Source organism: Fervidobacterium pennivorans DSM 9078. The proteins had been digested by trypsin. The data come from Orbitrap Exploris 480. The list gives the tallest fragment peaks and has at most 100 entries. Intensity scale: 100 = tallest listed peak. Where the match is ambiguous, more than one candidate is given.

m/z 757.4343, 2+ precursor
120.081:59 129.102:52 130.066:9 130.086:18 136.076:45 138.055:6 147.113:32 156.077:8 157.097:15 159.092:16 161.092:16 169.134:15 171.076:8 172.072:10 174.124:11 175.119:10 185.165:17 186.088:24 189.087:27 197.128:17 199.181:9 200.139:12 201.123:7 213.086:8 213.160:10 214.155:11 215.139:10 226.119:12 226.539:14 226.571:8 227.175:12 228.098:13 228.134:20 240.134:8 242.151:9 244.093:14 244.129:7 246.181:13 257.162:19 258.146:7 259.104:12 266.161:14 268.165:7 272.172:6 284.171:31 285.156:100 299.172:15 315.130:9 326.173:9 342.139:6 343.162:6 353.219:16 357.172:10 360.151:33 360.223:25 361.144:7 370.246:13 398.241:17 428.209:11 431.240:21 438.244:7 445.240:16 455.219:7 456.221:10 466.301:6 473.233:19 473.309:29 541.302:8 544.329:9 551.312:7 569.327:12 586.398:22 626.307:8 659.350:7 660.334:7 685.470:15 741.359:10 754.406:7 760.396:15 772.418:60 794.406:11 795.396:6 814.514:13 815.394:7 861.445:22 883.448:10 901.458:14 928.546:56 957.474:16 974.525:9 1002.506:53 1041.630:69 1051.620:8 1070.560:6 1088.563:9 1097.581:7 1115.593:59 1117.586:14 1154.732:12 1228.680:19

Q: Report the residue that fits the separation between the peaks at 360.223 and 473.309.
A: Between the peaks lies a gap of 113.086, matching leucine or isoleucine (L/I), for which the residue mass is 113.084.

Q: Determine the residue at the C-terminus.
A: It is lysine (K).

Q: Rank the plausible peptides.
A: TSGNILNEVILNVK
Match confidence: confident

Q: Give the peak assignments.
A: y1-H2O = 129.102; y1-NH3 = 130.086; y1 = 147.113; a2 = 161.092; b2-H2O = 171.076; b2 = 189.087; b3-H2O = 228.098; y2 = 246.181; int SGN = 259.104; int GNI = 285.156; b4-H2O = 342.139; int NEV = 343.162; b4 = 360.151; y3 = 360.223; int GNIL = 398.241; a5 = 445.240; b5-H2O = 455.219; b5 = 473.233; y4 = 473.309; y5 = 586.398; y8 = 928.546; y9 = 1041.630